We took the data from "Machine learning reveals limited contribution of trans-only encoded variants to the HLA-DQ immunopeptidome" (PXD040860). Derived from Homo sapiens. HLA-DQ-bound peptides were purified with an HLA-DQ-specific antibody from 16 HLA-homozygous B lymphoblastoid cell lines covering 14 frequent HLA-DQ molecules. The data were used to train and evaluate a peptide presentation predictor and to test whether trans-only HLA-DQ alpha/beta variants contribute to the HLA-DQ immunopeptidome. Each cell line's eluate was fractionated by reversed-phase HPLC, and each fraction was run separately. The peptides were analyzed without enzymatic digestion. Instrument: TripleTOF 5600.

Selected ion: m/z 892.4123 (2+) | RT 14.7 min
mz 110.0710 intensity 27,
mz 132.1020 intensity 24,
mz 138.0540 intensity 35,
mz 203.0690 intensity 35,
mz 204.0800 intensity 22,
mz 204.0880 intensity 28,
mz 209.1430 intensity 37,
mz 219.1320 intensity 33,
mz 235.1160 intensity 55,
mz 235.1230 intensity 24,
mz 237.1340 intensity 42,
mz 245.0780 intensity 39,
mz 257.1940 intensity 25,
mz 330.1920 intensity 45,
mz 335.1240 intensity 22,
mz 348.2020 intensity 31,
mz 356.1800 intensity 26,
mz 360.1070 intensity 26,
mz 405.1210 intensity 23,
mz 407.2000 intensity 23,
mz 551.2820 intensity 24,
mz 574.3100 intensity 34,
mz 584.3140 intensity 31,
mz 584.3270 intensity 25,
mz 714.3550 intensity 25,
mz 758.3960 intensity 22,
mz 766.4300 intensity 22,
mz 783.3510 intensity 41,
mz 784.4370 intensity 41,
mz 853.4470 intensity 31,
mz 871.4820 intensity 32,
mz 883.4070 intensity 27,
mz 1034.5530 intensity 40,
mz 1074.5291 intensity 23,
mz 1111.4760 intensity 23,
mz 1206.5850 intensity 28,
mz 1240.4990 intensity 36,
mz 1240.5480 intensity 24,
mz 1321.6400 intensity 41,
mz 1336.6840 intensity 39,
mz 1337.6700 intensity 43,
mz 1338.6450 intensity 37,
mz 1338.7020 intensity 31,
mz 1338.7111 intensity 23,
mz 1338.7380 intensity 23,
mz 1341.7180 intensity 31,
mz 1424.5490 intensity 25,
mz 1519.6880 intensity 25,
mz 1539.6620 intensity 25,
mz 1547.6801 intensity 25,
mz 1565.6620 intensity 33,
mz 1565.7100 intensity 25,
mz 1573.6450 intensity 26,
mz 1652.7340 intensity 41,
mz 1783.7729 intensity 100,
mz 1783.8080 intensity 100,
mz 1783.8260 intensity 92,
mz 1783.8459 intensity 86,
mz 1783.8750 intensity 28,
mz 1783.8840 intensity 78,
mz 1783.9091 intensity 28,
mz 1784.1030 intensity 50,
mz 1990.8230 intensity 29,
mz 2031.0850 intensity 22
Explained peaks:
| m/z | ion |
|---|---|
| 132.1020 | y1 +L |
| 219.1320 | y2 +S |
| 348.2020 | b3 +LPH |
| 584.3270 | b5 +VH |
| 784.4370 | b7 +TV |
| 871.4820 | b8 +S |
| 1034.5530 | b9 +Y |
| 1206.5850 | b11 +GD |
| 1321.6400 | b12 +D |
| 1565.7100 | b14 +ED |
| 783.3510 | b14^2 |
| 1652.7340 | b15 +S |
| 330.1920 | b3-H2O |
| 766.4300 | b7-H2O |
| 1547.6801 | b14-H2O |
| 883.4070 | prec-H2O^2 |
| 1783.8260 | prec |
| 360.1070 | int DDE |
| 110.0710 | imm. H |
Shortlist:
1. LPHVHTVSYGDDEDSL - 99%
Formula: C77H114N20O29 | Monoisotopic mass: 1782.8061 Da | Mass error: +2.2 ppm | Explained intensity: 30% | Bond coverage: 9 of 15 | From protein: Tripeptidyl-peptidase 1 (TPP1, O14773) | Protein's organism: Homo sapiens | Order not shown by the fragments: L1-H3, V4-H5, T6-V7, G10-D11, E13-D14